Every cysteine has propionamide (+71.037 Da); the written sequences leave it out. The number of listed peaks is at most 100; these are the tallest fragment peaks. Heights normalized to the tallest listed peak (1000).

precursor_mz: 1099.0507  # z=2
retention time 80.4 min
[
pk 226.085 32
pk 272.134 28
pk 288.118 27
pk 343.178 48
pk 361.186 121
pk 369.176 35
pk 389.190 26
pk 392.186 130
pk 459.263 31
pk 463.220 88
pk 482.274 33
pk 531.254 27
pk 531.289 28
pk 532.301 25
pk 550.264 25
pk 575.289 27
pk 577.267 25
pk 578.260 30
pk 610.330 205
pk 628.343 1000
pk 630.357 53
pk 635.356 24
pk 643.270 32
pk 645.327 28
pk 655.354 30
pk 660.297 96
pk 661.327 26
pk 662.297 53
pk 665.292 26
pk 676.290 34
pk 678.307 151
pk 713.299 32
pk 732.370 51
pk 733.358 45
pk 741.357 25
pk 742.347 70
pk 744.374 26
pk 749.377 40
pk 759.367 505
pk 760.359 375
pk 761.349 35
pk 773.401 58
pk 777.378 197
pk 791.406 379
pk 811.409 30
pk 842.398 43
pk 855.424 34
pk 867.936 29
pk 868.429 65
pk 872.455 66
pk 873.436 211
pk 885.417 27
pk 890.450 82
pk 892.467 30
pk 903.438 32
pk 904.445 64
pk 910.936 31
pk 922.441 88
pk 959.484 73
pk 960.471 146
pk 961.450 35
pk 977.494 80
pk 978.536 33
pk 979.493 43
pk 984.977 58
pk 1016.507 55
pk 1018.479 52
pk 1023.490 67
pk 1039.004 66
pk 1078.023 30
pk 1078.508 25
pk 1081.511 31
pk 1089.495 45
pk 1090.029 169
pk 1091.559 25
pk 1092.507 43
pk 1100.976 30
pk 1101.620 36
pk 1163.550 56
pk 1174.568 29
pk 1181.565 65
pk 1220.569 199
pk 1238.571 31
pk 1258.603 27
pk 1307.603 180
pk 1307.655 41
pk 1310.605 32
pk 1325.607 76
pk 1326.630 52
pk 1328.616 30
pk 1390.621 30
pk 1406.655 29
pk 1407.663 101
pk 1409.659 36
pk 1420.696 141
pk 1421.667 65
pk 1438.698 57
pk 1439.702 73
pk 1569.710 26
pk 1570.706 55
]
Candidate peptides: {"DLYANTVLSGGT(-18.01)TMYPGIADR": "85%"}
Theoretical neutral mass: 2196.0521 Da | Precursor mass error: +15.8 ppm | Intensity explained: 70% | Bonds covered: 15 of 20 | Order not fixed by the main ion series: D1-L2, G11-T12, G17-I18, A19-R21
Peak annotations:
  272.13 y2-H2O
  343.18 y3-H2O
  361.19 y3
  392.19 b3
  463.22 b4
  531.29 y5
  577.27 b5
  610.33 y6-H2O
  628.34 y6
  660.30 b6-H2O
  678.31 b6
  749.38 a7
  759.37 b7-H2O
  760.36 b7-NH3
  773.40 y7-H2O
  777.38 b7
  791.41 y7
  867.94 y17++
  872.46 b8-H2O
  873.44 b8-NH3
  890.45 b8
  903.44 y18++
  904.45 y8-H2O
  922.44 y8
  959.48 b9-H2O
  960.47 b9-NH3
  977.49 b9
  984.98 y19++
  1016.51 b10-H2O
  1023.49 y9
  1089.50 y10-NH3
  1090.03 p-H2O++
  1163.55 y11
  1174.57 b12
  1220.57 y12
  1258.60 b13-NH3
  1307.60 y13
  1406.66 b14
  1420.70 y14
  1569.71 b15

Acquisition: The sample was sourced from Homo sapiens. Recorded for this sample: material: cerebral cortex; clinical group: chronic traumatic encephalopathy; extract: sarkosyl-insoluble fraction. Enzymatic digestion was performed using trypsin. Acquired on timsTOF Pro.